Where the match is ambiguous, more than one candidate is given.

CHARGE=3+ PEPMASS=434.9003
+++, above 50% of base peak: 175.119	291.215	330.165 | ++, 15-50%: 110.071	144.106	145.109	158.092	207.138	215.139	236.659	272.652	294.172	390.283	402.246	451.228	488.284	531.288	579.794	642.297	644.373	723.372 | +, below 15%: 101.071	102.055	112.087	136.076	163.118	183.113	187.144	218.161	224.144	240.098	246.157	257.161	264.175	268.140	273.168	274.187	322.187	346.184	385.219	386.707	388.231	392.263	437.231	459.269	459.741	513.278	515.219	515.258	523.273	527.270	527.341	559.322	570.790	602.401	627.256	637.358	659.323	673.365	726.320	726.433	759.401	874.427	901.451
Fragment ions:
* 175.119 = y1+
* 274.187 = y2+
* 402.246 = y3+
* 531.288 = y4+
* 644.373 = y5+
* 759.401 = y6+
* 874.427 = y7+
* 273.168 = b1+
* 215.139 = b2++
* 272.652 = b3++
* 659.323 = b4+
* 330.165 = b4++
* 386.707 = b5++
* 901.451 = b6+
* 451.228 = b6++
* 515.258 = b7++
* 158.092 = y1-NH3+
* 257.161 = y2-NH3+
* 385.219 = y3-NH3+
* 513.278 = y4-H2O+
* 527.270 = b3-NH3+
* 642.297 = b4-NH3+
* 101.071 = imm. Q
* 102.055 = imm. E
* 112.087 = imm. R-NH3
* 145.109 = intact tag
Candidate sequences: {"(+144.10)-QRDDLEQVR": "99%"}
Precursor mass error: -1.4 ppm | Species: Mus musculus | Order not fixed by the main ion series: none

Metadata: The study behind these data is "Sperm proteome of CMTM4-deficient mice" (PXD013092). The sample was taken from Mus musculus. Digested with trypsin. Measured on Q Exactive.